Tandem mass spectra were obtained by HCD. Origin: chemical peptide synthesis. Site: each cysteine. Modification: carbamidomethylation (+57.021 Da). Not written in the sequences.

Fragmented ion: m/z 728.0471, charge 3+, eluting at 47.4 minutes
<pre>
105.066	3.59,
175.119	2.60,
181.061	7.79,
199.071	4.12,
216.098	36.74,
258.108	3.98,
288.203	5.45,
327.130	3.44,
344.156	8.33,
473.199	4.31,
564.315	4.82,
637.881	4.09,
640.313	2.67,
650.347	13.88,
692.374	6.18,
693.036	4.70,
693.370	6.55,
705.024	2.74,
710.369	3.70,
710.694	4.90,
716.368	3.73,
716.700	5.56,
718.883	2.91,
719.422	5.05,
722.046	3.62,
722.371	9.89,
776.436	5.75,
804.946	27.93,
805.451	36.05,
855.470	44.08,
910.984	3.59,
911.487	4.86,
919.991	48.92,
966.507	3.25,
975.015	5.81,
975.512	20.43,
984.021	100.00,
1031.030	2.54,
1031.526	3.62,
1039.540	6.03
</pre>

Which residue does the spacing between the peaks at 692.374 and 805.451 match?
The residue matching the gap of 113.077 is leucine or isoleucine (L/I), residue mass 113.084.

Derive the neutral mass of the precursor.
The calculation (m/z − 1.00728) × 3 returns 2181.119 Da.

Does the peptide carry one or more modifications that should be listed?
No, none to report.

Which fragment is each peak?
y1 (175.119), y2 (288.203), y4 (564.315), y5 (692.374), y6 (805.451), y10++ (637.881), y12++ (776.436), y13++ (804.946), y14++ (855.470), y15++ (919.991), y16++ (984.021), b2 (216.098), b3 (344.156), b4 (473.199), y15-H2O++ (910.984), y15-NH3++ (911.487), y16-H2O++ (975.015), y16-NH3++ (975.512), y17-NH3++ (1039.540), b2-NH3 (199.071), b3-NH3 (327.130), parent-H2O+++ (722.046), parent-NH3+++ (722.371), internal-QE (258.108)

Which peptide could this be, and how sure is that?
{"SQQETGNYTRLVLQFELR": "confident"}

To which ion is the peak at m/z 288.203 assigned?
The signal at m/z 288.203 corresponds to y2, namely the last 2 residues (LR), charge 1+.